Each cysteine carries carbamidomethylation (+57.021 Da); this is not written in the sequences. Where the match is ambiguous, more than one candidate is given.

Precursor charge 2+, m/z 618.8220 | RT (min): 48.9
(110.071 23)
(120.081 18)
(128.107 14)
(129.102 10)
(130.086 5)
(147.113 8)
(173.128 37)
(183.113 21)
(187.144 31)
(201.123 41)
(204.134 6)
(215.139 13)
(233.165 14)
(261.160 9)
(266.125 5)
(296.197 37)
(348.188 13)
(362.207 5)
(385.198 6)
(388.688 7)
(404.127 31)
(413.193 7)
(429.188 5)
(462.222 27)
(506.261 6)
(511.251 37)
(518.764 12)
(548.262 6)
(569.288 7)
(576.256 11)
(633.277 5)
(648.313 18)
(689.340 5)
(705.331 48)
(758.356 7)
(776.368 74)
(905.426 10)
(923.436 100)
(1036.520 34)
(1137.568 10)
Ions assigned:
147.113	y1+
204.134	y2+
348.188	y4+
511.251	y5+
648.313	y6+
705.331	y7+
776.368	y8+
388.688	y8++
923.436	y9+
462.222	y9++
1036.520	y10+
518.764	y10++
1137.568	y11+
569.288	y11++
201.123	b2+
129.102	y1-H2O+
130.086	y1-NH3+
758.356	y8-H2O+
905.426	y9-H2O+
183.113	b2-H2O+
296.197	b3-H2O+
173.128	a2+
187.144	internal TI-CO
215.139	internal TI
233.165	internal IF-CO
261.160	internal IF
266.125	internal AGH
362.207	internal TIF
413.193	internal FAGH
429.188	internal AGHY
110.071	H immonium
120.081	F immonium
Sequence: VTIFAGHYGSGK (prob. 0.99)
Modified residues: none | Mass error: -0.3 ppm | Matched intensity: 89% | From protein: CobQ/CobB/MinD/ParA nucleotide binding domain-containing protein (GQ588_09215, A0A857DHH9) | Protein positions: 6-17 | Taxon: Dehalobacter restrictus

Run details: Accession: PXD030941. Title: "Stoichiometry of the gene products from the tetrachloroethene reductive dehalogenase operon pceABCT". Source species: Dehalobacter restrictus. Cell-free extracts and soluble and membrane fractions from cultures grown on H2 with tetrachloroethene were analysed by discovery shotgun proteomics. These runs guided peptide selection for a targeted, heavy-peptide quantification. Proteins were cut into peptides with trypsin. Spectra were recorded on Orbitrap Exploris 480 using HCD fragmentation.